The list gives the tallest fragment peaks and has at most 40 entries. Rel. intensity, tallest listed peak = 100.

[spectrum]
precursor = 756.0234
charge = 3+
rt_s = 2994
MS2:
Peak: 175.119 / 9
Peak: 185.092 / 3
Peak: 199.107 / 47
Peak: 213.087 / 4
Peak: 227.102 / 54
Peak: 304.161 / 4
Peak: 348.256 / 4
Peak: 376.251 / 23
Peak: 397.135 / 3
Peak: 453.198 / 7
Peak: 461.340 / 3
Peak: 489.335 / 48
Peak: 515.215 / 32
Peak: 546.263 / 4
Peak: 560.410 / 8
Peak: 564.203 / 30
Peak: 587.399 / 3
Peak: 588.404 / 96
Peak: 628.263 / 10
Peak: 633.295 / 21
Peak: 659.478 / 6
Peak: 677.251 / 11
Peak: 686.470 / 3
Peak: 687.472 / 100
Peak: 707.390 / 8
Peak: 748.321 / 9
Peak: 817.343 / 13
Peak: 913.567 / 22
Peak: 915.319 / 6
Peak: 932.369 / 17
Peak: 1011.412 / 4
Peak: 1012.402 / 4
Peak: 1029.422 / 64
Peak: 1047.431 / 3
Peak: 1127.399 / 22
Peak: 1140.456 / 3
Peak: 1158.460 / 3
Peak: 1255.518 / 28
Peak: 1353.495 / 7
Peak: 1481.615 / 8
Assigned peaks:
ion	m/z
y1	175.119
y2	304.161
y4	546.263
y5	633.295
y6	748.321
y7	915.319
y9	1127.399
y9²⁺	564.203
y11	1353.495
y11²⁺	677.251
b1	376.251
b2	489.335
b3	588.404
b4	687.472
b6	913.567
y7-H3PO4	817.343
y8-H3PO4	932.369
y9-H3PO4	1029.422
y9-H3PO4²⁺	515.215
y10-H3PO4	1158.460
y11-H3PO4	1255.518
y11-H3PO4²⁺	628.263
y13-H3PO4	1481.615
a1	348.256
a2	461.340
a3	560.410
a4	659.478
internal-PD-CO	185.092
internal-PE-CO	199.107
internal-PD	213.087
internal-PE	227.102
internal-PEPE	453.198
Rank 1: [TMTpro]-ALVVPEPEPDS[Phospho]DSNQER
Probability correct: 99%
Mass error: -0.1 ppm | Intensity explained: 96% | Cleavages seen: 12 of 16 | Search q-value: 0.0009 | Protein: E3 ubiquitin-protein ligase BRE1A (RNF20, Q5VTR2) | Location: 126-142 | Species: Homo sapiens | Neutral mass: 2265.048 Da | Order taken from the database: P5-E6, P7-E8, P9-D10, N14-Q15

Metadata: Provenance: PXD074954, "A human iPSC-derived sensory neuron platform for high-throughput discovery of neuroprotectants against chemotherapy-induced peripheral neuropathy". Biological source: Homo sapiens. Experimental condition: run type: fraction series; extract: Fe-NTA phosphopeptide enrichment; fraction: 2. Proteins were cut into peptides with trypsin. MS instrument: Orbitrap Ascend | fragmentation: HCD.